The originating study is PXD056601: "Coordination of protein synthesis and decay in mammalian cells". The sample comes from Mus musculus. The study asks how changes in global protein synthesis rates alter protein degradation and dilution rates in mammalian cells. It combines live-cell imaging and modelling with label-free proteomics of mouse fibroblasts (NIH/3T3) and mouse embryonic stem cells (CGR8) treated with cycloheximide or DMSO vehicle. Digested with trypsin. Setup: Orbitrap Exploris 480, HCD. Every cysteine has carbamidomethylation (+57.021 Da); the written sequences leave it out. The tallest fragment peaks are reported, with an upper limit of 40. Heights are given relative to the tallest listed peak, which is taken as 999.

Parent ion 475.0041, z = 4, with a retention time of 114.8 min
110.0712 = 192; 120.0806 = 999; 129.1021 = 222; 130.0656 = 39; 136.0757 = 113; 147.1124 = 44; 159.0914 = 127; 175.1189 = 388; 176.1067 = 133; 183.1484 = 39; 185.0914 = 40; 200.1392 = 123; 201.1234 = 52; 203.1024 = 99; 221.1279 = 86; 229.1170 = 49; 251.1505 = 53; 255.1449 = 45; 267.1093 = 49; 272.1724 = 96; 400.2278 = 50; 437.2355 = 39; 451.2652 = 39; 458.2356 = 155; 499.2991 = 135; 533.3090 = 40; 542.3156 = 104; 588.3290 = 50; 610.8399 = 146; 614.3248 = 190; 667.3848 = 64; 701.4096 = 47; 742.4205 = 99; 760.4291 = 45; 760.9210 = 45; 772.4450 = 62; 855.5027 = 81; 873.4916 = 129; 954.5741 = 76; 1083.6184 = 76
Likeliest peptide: FTEWLHEVLKDVQPR
Confidence: confident
Close rivals: none
Molecular formula: C88H133N23O24; Monoisotopic mass: 1895.9894 Da; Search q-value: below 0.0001; Protein's organism: Mus musculus
Matched peaks: {"175.1189": "y1", "272.1724": "y2", "400.2278": "y3", "499.2991": "y4", "614.3248": "y5", "742.4205": "y6", "855.5027": "y7", "954.5741": "y8", "1083.6184": "y9", "542.3156": "y9^2", "610.8399": "y10^2", "667.3848": "y11^2", "760.4291": "y12^2", "255.1449": "y2-NH3", "533.3090": "y9-H2O^2", "221.1279": "a2", "201.1234": "EV-CO internal", "229.1170": "EV internal", "251.1505": "LH internal", "267.1093": "HE internal", "110.0712": "imm H", "120.0806": "imm F", "159.0914": "imm W"}
Probable co-eluting peptide: NIDPLTALHYLR, charge 3, m/z 475.93; its peaks: y3 451.2652, y4 588.3290, y5 701.4096, y6 772.4450, y7 873.4916